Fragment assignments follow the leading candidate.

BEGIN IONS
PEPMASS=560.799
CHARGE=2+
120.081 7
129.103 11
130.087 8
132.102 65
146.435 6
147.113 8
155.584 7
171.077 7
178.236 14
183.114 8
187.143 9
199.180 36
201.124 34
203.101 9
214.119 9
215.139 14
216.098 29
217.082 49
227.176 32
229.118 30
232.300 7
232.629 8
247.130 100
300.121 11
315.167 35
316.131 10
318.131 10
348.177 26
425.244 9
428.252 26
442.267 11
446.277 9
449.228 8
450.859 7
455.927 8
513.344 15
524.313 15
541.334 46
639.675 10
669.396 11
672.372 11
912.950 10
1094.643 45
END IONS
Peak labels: 132.10 y1 +L | 247.13 y2 +D | 348.18 y3 +T | 449.23 y4 +T | 227.18 b2 +LL | 442.27 b4 +TN | 541.33 b5 +V | 672.37 b6 +M | 229.12 y2-18 | 425.24 b4-17 | 524.31 b5-17 | 199.18 a2 | 513.34 a5 | 187.14 int(LT-28) | 203.10 int(TT) | 214.12 int(NV) | 215.14 int(LT) | 216.10 int(TN) | 217.08 int(TD) | 300.12 int(TTD-18) | 315.17 int(TNV) | 318.13 int(TTD) | 428.25 int(LTNV)
What it could be:
- LLTNVMTTDL - confident, 99%
Molecular formula: C48H85N11O17S
Theoretical neutral mass: 1119.5846 Da
Explained intensity: 72%
Cleavages seen: 7 of 9

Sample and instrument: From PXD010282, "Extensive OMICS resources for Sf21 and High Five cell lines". The study covers Spodoptera frugiperda and Trichoplusia ni. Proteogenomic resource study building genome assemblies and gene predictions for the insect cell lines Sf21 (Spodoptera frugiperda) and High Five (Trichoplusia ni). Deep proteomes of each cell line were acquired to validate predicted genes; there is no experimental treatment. Recorded for this sample: strain: High Five; material: cells; extract: tryptic peptides, high pH reversed-phase prefractionated; method: MaxQuant Andromeda peak list, HCD FTMS. Protein digestion was performed with trypsin. The peak lists were processed by MaxQuant, which moves fragments of known charge to their 1+ m/z.